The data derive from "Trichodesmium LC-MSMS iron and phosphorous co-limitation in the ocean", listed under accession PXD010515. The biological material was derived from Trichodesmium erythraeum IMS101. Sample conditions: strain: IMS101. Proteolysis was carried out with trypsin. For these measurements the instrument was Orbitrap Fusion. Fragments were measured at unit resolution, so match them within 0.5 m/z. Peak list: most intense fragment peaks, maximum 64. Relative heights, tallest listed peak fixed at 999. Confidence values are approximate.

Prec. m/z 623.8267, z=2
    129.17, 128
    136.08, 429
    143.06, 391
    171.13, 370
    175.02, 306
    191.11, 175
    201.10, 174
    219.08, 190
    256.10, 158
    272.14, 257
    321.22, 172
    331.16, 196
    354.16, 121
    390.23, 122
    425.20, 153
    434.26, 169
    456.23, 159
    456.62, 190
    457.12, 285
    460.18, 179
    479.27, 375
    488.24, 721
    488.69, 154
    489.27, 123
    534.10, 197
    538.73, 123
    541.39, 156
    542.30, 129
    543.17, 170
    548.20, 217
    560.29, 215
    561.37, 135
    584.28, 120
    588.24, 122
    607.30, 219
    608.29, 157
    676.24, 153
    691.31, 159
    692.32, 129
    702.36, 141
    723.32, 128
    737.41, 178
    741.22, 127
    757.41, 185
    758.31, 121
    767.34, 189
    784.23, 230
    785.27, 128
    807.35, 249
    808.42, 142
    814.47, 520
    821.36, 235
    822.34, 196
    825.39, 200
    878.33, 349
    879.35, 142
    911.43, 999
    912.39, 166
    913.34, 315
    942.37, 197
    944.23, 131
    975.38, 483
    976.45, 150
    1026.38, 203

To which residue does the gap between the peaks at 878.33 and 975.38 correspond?
The separation is 97.05, consistent with proline (P) at residue mass 97.05.

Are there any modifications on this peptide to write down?
Yes; oxidation on M8.

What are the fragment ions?
143.06	a2
171.13	b2
175.02	y1
256.10	y2-H2O
272.14	b3
331.16	y3
460.18	y4
488.24	y9²⁺
538.73	y10²⁺
607.30	y5
702.36	y6-H2O
821.36	y7
878.33	y8
879.35	y8 13C
975.38	y9
976.45	y9 13C

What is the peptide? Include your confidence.
GITPGTLM(ox)EGVR
Est. probability: 0.99
Not ruled out: n/a

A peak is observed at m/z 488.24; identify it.
mz=488.24; ion=y9²⁺; description=the last 9 residues (PGTLMEGVR), charge 2+

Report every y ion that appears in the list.
y1, y3, y4, y5, y7, y8, y9 and y10.

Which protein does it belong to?
D-fructose 1,6-bisphosphatase class 2/sedoheptulose 1,7-bisphosphatase (Tery_0948, Q117I5), residues 296 to 307.